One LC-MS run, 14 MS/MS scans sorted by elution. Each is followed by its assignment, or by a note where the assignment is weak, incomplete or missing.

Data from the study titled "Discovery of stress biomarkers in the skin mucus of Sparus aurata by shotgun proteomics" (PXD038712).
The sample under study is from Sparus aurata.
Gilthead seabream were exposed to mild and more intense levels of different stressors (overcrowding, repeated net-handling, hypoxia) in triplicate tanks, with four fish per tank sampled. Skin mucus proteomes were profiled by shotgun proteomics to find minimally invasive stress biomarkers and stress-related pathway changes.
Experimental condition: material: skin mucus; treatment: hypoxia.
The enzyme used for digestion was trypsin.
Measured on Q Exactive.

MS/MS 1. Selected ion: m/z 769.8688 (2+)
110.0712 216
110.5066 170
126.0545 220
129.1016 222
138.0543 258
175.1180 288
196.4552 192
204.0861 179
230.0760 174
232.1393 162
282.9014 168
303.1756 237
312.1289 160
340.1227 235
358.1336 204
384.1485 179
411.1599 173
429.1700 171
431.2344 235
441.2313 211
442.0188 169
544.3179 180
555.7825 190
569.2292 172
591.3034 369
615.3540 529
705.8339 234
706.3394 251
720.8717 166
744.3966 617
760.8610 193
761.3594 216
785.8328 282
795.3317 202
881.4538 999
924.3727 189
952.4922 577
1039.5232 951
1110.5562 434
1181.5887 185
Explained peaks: 175.1180 y1 +R, 232.1393 y2 +G, 303.1756 y3 +A, 431.2344 y4 +Q, 544.3179 y5 +L, 615.3540 y6 +A, 744.3966 y7 +E, 881.4538 y8 +H, 441.2313 y8²⁺, 952.4922 y9 +A, 1039.5232 y10 +S, 1110.5562 y11 +A, 555.7825 y11²⁺, 1181.5887 y12 +A, 591.3034 y12²⁺, 705.8339 y15²⁺ +GGD, 358.1336 b5, 429.1700 b6 +A, 795.3317 b10, 924.3727 b11 +E, 340.1227 b5-H2O, 411.1599 b6-H2O, 569.2292 b8-H2O, 760.8610 prec-H2O²⁺, 230.0760 int GGD, 110.0712 imm(H), 706.3394 y15²⁺ 13C, 761.3594 prec-H2O²⁺ 13C
Proposed peptide: GAGGDAASAHEALQAGR
Confidence: 99%
Alternative assignments: -
Backbone bonds with an ion: 13 of 16

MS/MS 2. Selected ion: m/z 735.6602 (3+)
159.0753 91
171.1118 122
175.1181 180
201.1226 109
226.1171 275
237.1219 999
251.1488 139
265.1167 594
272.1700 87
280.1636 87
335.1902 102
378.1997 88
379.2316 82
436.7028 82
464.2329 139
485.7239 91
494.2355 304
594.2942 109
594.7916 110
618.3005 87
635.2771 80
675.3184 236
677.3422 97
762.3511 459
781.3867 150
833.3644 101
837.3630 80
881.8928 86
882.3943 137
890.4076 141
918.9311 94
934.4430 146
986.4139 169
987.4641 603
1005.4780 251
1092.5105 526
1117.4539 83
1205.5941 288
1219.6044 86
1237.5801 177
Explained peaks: 175.1181 y1 +R, 272.1700 y2 +P, 618.3005 y6, 675.3184 y7 +G, 762.3511 y8 +S, 890.4076 y9 +Q, 987.4641 y10 +P, 494.2355 y10²⁺, 986.4139 b10, 1117.4539 b11 +M, 436.7028 y9-H2O²⁺, 485.7239 y10-NH3²⁺, 171.1118 a2
Proposed peptide: TPGQSQSQDGMTPQSGGGMTPR
Confidence: 90%
Alternative assignments: -
Backbone bonds with an ion: 9 of 21
Looks chimeric with: TYLSAEQNVETSK [z=2] - 265.1167 b2, 335.1902 y3, 378.1997 b3, 464.2329 y4, 677.3422 y6, 934.4430 y8, 1005.4780 y9, 1092.5105 y10, 1205.5941 y11

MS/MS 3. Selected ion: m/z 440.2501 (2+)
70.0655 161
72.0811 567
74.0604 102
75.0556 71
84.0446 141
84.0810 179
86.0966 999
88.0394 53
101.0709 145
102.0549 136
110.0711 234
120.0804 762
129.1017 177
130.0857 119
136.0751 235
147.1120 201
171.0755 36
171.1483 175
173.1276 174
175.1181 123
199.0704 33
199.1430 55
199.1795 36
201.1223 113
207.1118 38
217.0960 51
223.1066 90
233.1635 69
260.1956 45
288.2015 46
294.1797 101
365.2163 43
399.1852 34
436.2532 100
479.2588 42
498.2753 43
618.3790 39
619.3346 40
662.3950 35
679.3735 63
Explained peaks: 147.1120 y1 +K, 260.1956 y2 +I, 618.3790 y6, 129.1017 y1-H2O, 130.0857 y1-NH3, 72.0811 imm(V), 74.0604 imm(T), 84.0810 imm(K-NH3), 86.0966 imm(L/I), 120.0804 imm(F)
Proposed peptide: FNTASVIK
Confidence: 90%
Alternative assignments: -
Backbone bonds with an ion: 3 of 7

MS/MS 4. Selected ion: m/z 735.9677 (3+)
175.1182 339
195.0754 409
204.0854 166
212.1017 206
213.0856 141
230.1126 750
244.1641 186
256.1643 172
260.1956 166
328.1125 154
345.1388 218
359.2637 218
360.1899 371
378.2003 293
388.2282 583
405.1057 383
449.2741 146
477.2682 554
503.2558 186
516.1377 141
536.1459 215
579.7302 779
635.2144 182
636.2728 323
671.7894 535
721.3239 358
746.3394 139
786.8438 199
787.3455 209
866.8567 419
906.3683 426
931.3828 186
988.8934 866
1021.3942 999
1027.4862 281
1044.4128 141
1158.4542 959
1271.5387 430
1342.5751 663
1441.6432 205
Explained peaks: 175.1182 y1 +R, 388.2282 y3 +VN, 503.2558 y4 +D, 746.3394 y6 +NE, 906.3683 y7 +C[Carbamidomethyl], 1021.3942 y8 +D, 1158.4542 y9 +H, 579.7302 y9²⁺, 1271.5387 y10 +L, 636.2728 y10²⁺, 1342.5751 y11 +A, 671.7894 y11²⁺, 1441.6432 y12 +V, 721.3239 y12²⁺, 786.8438 y13²⁺ +M, 866.8567 y14²⁺ +C[Carbamidomethyl], 931.3828 y15²⁺ +E, 988.8934 y16²⁺ +D, 230.1126 b2 +TQ, 345.1388 b3 +D, 1044.4128 y17-NH3²⁺, 212.1017 b2-H2O, 213.0856 b2-NH3, 328.1125 b3-NH3, 405.1057 int DEC[Carbamidomethyl], 536.1459 int DEC[Carbamidomethyl]M, 787.3455 y13²⁺ 13C
Proposed peptide: TQDEC[Carbamidomethyl]MVALHDC[Carbamidomethyl]NEDVNR
Confidence: 99%
Alternative assignments: -
Backbone bonds with an ion: 14 of 17

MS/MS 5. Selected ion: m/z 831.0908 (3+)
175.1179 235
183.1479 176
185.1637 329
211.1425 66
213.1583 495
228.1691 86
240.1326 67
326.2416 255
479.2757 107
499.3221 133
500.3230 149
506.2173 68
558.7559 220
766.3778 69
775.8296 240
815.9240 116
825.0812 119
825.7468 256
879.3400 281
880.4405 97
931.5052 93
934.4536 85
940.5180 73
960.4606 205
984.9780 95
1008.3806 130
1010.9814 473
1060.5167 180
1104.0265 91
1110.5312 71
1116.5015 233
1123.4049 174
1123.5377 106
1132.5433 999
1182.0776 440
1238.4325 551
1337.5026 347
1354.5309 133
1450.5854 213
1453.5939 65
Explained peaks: 175.1179 y1 +R, 479.2757 y8²⁺, 815.9240 y15²⁺, 880.4405 y16²⁺ +E, 960.4606 y17²⁺ +C[Carbamidomethyl], 1010.9814 y18²⁺ +T, 1060.5167 y19²⁺ +V, 1104.0265 y20²⁺ +S, 1132.5433 y21²⁺ +G, 1182.0776 y22²⁺ +V, 228.1691 b2 +KV, 940.5180 y8-NH3, 1123.5377 y21-H2O²⁺, 211.1425 b2-NH3, 825.0812 prec-H2O³⁺
Proposed peptide: KVGSVTC[Carbamidomethyl]EATQGSQTPVSETLRR
Confidence: 90%
Alternative assignments: -
Backbone bonds with an ion: 10 of 22

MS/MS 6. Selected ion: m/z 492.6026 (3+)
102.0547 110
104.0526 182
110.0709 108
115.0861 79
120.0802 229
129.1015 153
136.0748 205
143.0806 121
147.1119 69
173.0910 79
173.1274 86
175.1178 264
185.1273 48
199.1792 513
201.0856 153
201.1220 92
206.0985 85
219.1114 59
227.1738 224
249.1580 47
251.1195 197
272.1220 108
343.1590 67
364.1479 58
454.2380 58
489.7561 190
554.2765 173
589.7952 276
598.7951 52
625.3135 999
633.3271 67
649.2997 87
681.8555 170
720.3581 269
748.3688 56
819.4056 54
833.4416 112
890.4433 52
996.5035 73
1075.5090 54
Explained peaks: 175.1178 y1 +R, 454.2380 y8²⁺, 489.7561 y9²⁺ +A, 554.2765 y10²⁺ +E, 589.7952 y11²⁺ +A, 625.3135 y12²⁺ +A, 681.8555 y13²⁺ +L, 227.1738 b2 +LL, 649.2997 y5-NH3, 748.3688 y6-NH3, 819.4056 y7-NH3, 890.4433 y8-NH3, 199.1792 a2, 115.0861 int AA-CO, 143.0806 int AA, 173.0910 int AE-CO, 185.1273 int LA, 201.0856 int AE, 272.1220 int AAE, 343.1590 int AAEA, 102.0547 imm(E), 136.0748 imm(Y)
Proposed peptide: LLAAEAAAVGYRDR
Confidence: 99%
Alternative assignments: -
Backbone bonds with an ion: 7 of 13

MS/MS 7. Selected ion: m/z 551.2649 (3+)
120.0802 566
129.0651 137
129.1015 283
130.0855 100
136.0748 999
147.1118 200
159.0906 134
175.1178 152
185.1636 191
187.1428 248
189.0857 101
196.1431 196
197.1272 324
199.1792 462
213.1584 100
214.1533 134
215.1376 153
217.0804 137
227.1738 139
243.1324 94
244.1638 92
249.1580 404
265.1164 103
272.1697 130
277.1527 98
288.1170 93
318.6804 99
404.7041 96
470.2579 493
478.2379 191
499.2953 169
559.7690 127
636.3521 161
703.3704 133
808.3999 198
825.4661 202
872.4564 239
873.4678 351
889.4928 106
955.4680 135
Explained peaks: 175.1178 y1 +R, 272.1697 y2 +P, 499.2953 y4 +NL, 636.3521 y5 +H, 318.6804 y5²⁺, 808.3999 y7 +GD, 404.7041 y7²⁺, 955.4680 y8 +F, 478.2379 y8²⁺, 559.7690 y9²⁺ +Y, 214.1533 a2, 120.0802 imm(F), 136.0748 imm(Y)
Proposed peptide: QIEYYFGDHNLPR
Confidence: 99%
Alternative assignments: -
Backbone bonds with an ion: 7 of 12

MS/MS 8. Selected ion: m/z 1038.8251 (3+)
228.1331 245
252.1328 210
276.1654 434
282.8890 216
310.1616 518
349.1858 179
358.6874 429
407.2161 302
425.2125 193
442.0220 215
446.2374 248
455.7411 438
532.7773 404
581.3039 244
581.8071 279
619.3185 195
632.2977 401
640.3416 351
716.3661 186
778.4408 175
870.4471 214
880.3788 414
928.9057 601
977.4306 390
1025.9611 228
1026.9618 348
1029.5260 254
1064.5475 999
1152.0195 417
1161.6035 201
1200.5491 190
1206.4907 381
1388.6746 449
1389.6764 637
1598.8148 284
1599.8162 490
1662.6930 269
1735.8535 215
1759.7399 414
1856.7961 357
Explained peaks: 276.1654 y2 +TR, 632.2977 y6, 1206.4907 y14, 1662.6930 y18, 1759.7399 y19 +P, 880.3788 y19²⁺, 1856.7961 y20 +P, 928.9057 y20²⁺, 977.4306 y21²⁺ +P, 1025.9611 y22²⁺ +P, 425.2125 b6, 619.3185 b8 +PP, 716.3661 b9 +P, 1064.5475 b13, 1161.6035 b14 +P, 228.1331 int LGG, 252.1328 int PPG, 349.1858 int PPPG, 446.2374 int PPPPG
Proposed peptide: PAAGGAPPPPPPGPPPPPMDLGGSSGGGDSGPDTR
Confidence: 40%
Alternative assignments: APAGGAPPPPPPGPPPPPMDLGGSSGGGDSGPDTR - 35%
The peaks leave doubt about the order of one residue pair.

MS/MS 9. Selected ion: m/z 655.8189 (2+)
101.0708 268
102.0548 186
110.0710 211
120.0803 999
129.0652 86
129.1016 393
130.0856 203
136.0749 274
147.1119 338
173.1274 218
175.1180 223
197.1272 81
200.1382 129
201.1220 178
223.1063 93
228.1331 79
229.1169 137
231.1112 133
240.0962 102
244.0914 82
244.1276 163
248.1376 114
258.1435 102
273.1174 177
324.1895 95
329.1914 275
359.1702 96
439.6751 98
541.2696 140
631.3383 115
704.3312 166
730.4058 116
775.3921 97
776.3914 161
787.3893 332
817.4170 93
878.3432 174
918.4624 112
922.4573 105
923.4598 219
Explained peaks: 147.1119 y1 +K, 787.3893 y7, 129.1016 y1-H2O, 130.0856 y1-NH3, 244.1276 y2-NH3, 359.1702 b3-H2O, 101.0708 a1, 248.1376 a2, 120.0803 imm(F)
Proposed peptide: QFTFPSLDNNK
Confidence: 60%
Alternative assignments: -

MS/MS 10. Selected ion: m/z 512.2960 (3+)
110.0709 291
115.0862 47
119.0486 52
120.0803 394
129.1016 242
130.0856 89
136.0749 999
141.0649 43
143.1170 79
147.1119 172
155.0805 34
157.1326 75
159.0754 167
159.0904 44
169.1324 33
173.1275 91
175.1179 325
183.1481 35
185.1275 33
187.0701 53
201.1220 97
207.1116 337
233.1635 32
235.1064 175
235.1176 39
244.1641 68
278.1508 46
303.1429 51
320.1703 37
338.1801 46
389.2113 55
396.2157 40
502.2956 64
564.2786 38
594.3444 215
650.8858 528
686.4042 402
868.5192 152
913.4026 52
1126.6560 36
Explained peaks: 175.1179 y1 +R, 389.2113 y3 +VD, 502.2956 y4 +L, 868.5192 y8, 594.3444 y10²⁺ +YR, 650.8858 y11²⁺ +I, 686.4042 y12²⁺ +A, 235.1064 b2 +YA, 207.1116 a2, 155.0805 int PG, 157.1326 int AI-CO, 185.1275 int AI, 320.1703 int YR, 136.0749 imm(Y)
Proposed peptide: YAIYRPGVLLVDR
Confidence: 99%
Alternative assignments: -
Backbone bonds with an ion: 7 of 12

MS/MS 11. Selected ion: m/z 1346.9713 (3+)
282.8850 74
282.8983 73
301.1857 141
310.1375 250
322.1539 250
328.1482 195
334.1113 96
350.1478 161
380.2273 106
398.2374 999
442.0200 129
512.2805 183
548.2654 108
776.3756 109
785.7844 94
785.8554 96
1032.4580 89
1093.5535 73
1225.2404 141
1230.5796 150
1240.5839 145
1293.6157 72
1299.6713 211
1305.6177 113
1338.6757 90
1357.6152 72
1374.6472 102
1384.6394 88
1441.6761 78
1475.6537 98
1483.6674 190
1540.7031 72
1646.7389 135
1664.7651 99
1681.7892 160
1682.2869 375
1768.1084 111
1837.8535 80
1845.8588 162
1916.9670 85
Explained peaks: 301.1857 y3 +PGK, 398.2374 y4 +P, 512.2805 y5 +N, 1299.6713 y12, 1681.7892 y30²⁺, 1230.5796 y33³⁺ +PTE, 350.1478 b2 +YW, 380.2273 y4-H2O, 1483.6674 b25-H2O²⁺, 322.1539 a2, 310.1375 int PTE-H2O, 328.1482 int PTE, 1682.2869 y30²⁺ 13C
Proposed peptide: YWPTEPGEYAVHVLC[Carbamidomethyl]NNEDIQHSPFMAEIVNPPGK
Confidence: 60%
Alternative assignments: -

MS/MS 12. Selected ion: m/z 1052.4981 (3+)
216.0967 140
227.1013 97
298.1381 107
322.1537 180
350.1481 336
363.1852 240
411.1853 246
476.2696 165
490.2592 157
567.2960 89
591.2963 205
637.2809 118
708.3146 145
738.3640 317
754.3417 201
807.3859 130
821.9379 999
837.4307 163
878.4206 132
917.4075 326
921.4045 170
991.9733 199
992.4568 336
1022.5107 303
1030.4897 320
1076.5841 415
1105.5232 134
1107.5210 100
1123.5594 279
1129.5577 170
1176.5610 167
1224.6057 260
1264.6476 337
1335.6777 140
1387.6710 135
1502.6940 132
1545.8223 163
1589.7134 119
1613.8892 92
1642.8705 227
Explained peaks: 363.1852 y3 +SEK, 476.2696 y4 +L, 591.2963 y5 +D, 738.3640 y6 +F, 837.4307 y7 +V, 1022.5107 y9 +GQ, 1123.5594 y10 +T, 1224.6057 y11 +T, 1387.6710 y12 +Y, 1502.6940 y13 +D, 1589.7134 y14 +S, 350.1481 b2 +YW, 322.1537 a2
Proposed peptide: YWVNTLSSSSLLTNSDYTTGQVFDLSEK
Confidence: 90%
Alternative assignments: -
Backbone bonds with an ion: 12 of 27
Looks chimeric with: VLMDPSTHGQFFGGDC[Carbamidomethyl]YLVLYSYNTGGR [z=3] - 754.3417 y7, 917.4075 y8, 1030.4897 y9, 1129.5577 y10

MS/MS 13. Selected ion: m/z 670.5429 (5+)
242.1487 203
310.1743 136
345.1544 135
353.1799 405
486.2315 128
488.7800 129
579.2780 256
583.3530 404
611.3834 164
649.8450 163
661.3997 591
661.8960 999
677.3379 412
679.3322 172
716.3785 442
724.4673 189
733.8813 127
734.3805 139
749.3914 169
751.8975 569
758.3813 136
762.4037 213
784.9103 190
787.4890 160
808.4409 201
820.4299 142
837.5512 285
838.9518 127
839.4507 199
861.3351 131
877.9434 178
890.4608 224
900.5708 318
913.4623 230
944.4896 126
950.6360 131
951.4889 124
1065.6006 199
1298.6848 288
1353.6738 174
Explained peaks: 310.1743 y2 +YK, 1353.6738 y12, 677.3379 y12²⁺, 733.8813 y13²⁺ +L, 838.9518 y15²⁺ +PL, 242.1487 b2 +IQ, 579.2780 b10²⁺, 679.3322 b12²⁺ +IS, 734.3805 y13²⁺ 13C, 839.4507 y15²⁺ 13C
Proposed peptide: IQGHLPHQMDISWEPLLPIEHNGPGLEYK
Confidence: 90%
Alternative assignments: -
Backbone bonds with an ion: 7 of 28

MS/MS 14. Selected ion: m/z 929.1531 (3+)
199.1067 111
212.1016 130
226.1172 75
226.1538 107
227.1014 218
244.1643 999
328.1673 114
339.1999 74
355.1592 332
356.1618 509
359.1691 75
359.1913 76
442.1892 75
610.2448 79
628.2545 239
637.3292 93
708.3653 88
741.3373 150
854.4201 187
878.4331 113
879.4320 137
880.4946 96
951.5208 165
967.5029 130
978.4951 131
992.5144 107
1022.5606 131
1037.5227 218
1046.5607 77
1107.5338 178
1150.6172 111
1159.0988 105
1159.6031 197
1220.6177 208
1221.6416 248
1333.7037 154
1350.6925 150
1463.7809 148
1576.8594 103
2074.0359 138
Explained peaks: 244.1643 y2 +PK, 359.1913 y3 +D, 951.5208 y9, 1022.5606 y10 +A, 1150.6172 y11 +Q, 1221.6416 y12 +A, 1350.6925 y13 +E, 1463.7809 y14 +L, 1576.8594 y15 +L, 1159.0988 y22²⁺, 356.1618 b3 +[Gln->pyro-Glu]-QML, 226.1538 y2-H2O, 328.1673 a3, 199.1067 int PE-CO, 227.1014 int PE, 355.1592 int PEQ, 442.1892 int PEQS, 628.2545 int PEQSAD, 1159.6031 y22²⁺ 13C
Proposed peptide: [Gln->pyro-Glu]-QMLLPEQSADLLLEAQAATGHIIDPK
Confidence: 90%
Alternative assignments: -
Backbone bonds with an ion: 11 of 25